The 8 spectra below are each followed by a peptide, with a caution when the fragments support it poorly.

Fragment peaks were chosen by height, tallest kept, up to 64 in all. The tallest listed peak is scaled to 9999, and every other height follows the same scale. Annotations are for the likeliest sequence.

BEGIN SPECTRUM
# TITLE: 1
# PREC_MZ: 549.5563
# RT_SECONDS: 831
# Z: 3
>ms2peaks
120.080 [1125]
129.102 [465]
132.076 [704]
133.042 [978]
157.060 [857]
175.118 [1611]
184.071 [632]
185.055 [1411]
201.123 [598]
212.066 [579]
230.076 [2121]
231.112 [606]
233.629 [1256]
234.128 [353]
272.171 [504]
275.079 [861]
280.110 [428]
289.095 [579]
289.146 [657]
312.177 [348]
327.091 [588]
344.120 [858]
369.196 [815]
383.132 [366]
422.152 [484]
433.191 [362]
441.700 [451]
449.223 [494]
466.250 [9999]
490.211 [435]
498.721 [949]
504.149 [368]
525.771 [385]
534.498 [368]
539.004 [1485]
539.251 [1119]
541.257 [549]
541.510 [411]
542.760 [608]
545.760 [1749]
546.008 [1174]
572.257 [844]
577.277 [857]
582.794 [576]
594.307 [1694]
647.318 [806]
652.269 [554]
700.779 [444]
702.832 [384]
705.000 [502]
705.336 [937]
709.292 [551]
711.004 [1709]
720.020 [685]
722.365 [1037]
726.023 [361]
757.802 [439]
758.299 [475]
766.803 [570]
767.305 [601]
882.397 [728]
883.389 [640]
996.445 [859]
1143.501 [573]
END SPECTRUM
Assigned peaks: 120.08 Imm-F | 133.04 Imm-C(cam) | 175.12 y1 | 212.07 b2-H2O | 230.08 b2 | 233.63 y4++ | 234.13 y4++ isotope | 275.08 internal NC[Carbamidomethyl] | 289.10 internal C[Carbamidomethyl]Q | 289.15 y5-NH3++ | 312.18 y2 | 327.09 b3-NH3 | 344.12 b3 | 369.20 y3 | 433.19 y7-NH3++ | 441.70 y7++ | 449.22 y4-NH3 | 466.25 y4 | 490.21 y8-NH3++ | 498.72 y8++ | 504.15 b4 | 572.26 y9++ | 577.28 y5-NH3 | 594.31 y5 | 652.27 y10++ | 700.78 y11-NH3++ | 705.34 y6-NH3 | 709.29 y11++ | 722.37 y6 | 758.30 y12-NH3++ | 766.80 y12++ | 767.31 y12++ isotope | 882.40 y7 | 996.45 y8 | 1143.50 y9
Candidate peptides:
#1 NN[Deamidated]NC[Carbamidomethyl]FNC[Carbamidomethyl]QQPGHR, 0.70
#2 N[Deamidated]NNC[Carbamidomethyl]FNC[Carbamidomethyl]QQPGHR, 0.30
The peaks do not settle the modification site.

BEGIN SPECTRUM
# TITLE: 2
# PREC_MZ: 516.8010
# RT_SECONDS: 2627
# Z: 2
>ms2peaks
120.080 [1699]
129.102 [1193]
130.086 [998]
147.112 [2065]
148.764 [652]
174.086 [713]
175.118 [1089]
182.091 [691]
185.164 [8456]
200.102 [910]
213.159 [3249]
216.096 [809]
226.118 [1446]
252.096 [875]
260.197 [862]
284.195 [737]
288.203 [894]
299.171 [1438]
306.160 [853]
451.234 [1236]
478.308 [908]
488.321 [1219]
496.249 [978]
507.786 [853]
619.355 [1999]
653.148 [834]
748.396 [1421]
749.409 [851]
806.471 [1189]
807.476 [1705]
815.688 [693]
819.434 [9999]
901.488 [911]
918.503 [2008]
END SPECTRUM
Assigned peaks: 175.12 y1 | 185.16 a2 | 213.16 b2 | 284.20 b3 | 288.20 y2 | 488.32 y4 | 507.79 precursor-NH3++ | 619.36 y5 | 748.40 y6 | 819.43 y7 | 918.50 y8
Candidate peptides:
#1 LVAEMISLR selected as M+1, 0.99
Chemical formula: C45H82N12O13S; Calculated monoisotopic mass: 1030.5845 Da

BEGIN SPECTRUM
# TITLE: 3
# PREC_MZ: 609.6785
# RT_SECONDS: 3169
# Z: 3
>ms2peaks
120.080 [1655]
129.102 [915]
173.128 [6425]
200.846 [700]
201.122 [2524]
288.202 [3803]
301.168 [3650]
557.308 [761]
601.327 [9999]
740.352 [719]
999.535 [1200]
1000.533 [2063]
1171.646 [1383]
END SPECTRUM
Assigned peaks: 173.13 a2 | 201.12 b2 | 288.20 y2 | 301.17 y5++ | 557.31 b11++ | 601.33 y5 | 999.54 y9 | 1000.53 b10
Candidate peptides:
#1 SILDKVTAN[Deamidated]GLLPTDLR, 0.85
#2 anything else, 0.15
Chemical formula: C80H139N21O27; Calculated monoisotopic mass: 1826.0149 Da

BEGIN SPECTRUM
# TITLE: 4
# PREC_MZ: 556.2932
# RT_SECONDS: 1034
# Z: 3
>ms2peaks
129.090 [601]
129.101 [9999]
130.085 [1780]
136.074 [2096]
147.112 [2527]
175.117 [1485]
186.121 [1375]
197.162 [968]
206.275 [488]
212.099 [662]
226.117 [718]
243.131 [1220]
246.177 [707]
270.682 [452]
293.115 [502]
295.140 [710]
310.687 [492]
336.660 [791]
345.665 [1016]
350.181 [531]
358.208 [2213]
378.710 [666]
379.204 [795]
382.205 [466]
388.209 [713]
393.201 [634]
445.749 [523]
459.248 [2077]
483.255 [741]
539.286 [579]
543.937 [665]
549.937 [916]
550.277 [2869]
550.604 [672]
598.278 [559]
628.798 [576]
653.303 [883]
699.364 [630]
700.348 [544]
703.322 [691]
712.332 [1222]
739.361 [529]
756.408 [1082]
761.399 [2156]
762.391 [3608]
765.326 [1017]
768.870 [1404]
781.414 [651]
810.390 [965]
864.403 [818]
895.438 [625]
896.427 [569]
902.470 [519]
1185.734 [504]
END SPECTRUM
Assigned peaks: 129.10 y1-H2O | 130.09 y1-NH3 | 136.07 Imm-Y | 147.11 y1 | 186.12 b3++ | 246.18 y2 | 350.18 b6++ | 382.21 y6-H2O++ | 549.94 precursor-NH3+++ | 598.28 y10++ | 628.80 b11++ | 653.30 y5 | 699.36 b6 | 703.32 y12-H2O++ | 712.33 y12++ | 768.87 y13++ | 781.41 y6 | 895.44 y7
Candidate peptides:
#1 KIEVNDANKDEYVK selected as M+2, 0.90
Chemical formula: C72H117N19O26; Calculated monoisotopic mass: 1663.8417 Da

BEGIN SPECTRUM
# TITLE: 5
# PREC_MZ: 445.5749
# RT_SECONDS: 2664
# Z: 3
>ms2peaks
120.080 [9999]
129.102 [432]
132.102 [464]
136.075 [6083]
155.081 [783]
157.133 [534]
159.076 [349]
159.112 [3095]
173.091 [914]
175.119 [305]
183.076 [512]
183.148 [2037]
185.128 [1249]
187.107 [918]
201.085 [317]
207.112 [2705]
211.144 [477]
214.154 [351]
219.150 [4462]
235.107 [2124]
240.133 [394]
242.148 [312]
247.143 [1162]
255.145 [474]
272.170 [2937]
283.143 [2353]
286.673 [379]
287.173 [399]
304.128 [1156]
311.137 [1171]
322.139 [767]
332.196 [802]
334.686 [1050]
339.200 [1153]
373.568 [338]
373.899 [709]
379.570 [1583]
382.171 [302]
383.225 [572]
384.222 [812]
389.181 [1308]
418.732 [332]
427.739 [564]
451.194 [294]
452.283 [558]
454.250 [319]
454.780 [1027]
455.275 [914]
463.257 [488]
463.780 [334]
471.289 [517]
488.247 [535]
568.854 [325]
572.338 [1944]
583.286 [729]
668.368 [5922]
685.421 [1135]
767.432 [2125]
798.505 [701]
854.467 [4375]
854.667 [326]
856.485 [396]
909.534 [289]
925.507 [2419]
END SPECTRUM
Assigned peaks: 120.08 Imm-F | 136.08 Imm-Y | 155.08 internal T[Dehydrated]A | 159.08 internal AS | 159.11 internal SV-CO | 173.09 internal AE-CO | 175.12 y1 | 183.08 internal AE-H2O | 187.11 internal SV | 201.09 internal AE | 207.11 internal YA-CO | 219.15 a2 | 235.11 internal YA | 247.14 b2 | 255.15 y2-NH3 | 272.17 y2 | 283.14 internal FY-CO | 304.13 internal YAS-H2O | 311.14 internal FY | 322.14 internal YAS | 334.69 y6++ | 382.17 internal FYA | 383.23 internal SVLT[Dehydrated] | 384.22 y7++ | 418.73 y8-H2O++ | 427.74 y8++ | 454.25 y9-H2O++ | 463.26 y9++ | 668.37 y6 | 767.43 y7 | 854.47 y8 | 925.51 y9
Candidate peptides:
#1 VFYASVLT[Dehydrated]AEPR, 0.60
#2 VFYASVLTAE[Dehydrated]PR, 0.25
#3 anything else, 0.15
The peaks do not settle the modification site.

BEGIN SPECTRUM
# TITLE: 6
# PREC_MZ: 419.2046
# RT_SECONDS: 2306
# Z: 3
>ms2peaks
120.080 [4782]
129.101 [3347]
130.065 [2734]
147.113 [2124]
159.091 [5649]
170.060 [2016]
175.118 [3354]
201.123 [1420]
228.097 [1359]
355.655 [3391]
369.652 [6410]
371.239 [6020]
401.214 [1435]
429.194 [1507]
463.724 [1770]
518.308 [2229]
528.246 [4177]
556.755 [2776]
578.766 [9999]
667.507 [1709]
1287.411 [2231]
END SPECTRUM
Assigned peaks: 120.08 Imm-F | 175.12 y1 | 201.12 b2 | 371.24 y3 | 463.72 y8++ | 518.31 y4 | 528.25 y9++ | 578.77 y10++
Candidate peptides:
#1 VTEVAAEFPVR + a calcium ion in place of two protons (+37.947 Da) (site open), 0.90

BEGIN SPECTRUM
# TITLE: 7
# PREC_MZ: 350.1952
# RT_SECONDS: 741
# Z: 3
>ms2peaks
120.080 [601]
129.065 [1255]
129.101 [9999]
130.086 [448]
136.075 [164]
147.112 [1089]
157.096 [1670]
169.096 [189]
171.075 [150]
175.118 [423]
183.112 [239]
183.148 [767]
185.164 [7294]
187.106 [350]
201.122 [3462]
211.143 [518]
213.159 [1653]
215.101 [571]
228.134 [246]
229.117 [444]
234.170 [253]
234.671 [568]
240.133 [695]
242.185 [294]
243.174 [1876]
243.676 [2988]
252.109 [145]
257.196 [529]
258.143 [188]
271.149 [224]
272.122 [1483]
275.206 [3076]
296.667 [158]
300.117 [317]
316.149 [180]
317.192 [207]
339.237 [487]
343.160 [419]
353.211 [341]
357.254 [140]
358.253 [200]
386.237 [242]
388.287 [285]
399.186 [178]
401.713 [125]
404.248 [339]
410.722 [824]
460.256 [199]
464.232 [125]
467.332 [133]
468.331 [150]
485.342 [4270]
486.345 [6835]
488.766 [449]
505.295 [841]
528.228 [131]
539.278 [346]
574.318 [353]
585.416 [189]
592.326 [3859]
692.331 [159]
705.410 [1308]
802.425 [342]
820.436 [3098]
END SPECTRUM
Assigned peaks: 129.07 b2 | 129.10 y1-H2O | 130.09 y1-NH3 | 147.11 y1 | 228.13 b3 | 257.20 y2-H2O | 272.12 internal GVD | 275.21 y2 | 296.67 y5++ | 316.15 internal DIS | 343.16 b4 | 353.21 y6++ | 386.24 y3-H2O | 401.71 y7-H2O++ | 404.25 y3 | 410.72 y7++ | 460.26 y8++ | 488.77 y9++ | 505.30 y4 | 574.32 y5-H2O | 592.33 y5 | 705.41 y6 | 802.43 y7-H2O | 820.44 y7
Candidate peptides:
#1 AGVDISTEKK selected as M+1, 0.99
Chemical formula: C44H78N12O17; Calculated monoisotopic mass: 1046.5608 Da

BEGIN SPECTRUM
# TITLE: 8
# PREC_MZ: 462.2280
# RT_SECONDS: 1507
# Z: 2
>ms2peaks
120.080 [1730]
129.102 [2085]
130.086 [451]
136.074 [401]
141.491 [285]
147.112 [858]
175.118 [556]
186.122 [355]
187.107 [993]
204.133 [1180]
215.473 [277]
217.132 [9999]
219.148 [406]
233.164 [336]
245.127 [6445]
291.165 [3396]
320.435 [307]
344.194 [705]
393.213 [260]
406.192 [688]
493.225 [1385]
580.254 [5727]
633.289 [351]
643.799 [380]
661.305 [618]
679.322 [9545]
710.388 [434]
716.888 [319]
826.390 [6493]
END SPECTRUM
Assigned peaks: 120.08 Imm-F | 129.10 y1-H2O | 130.09 y1-NH3 | 147.11 y1 | 186.12 y2-H2O | 187.11 y2-NH3 | 204.13 y2 | 217.13 a2 | 245.13 b2 | 291.17 y3 | 344.19 b3 | 406.19 y4 | 493.23 y5 | 580.25 y6 | 633.29 b6 | 661.31 y7-H2O | 679.32 y7 | 826.39 y8
Candidate peptides:
#1 PFVSSDSGK, 0.99
Chemical formula: C40H62N10O15; Calculated monoisotopic mass: 922.4396 Da

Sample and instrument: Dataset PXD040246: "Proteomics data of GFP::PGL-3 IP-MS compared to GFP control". The specimen is from Caenorhabditis elegans. Sample details: material: embryos; treatment: heat stress (26 °C); extract: GFP-Trap immunoprecipitation. The peptides come from proteins digested with trypsin. Tandem mass spectra were obtained on Orbitrap Exploris 480 by means of HCD fragmentation.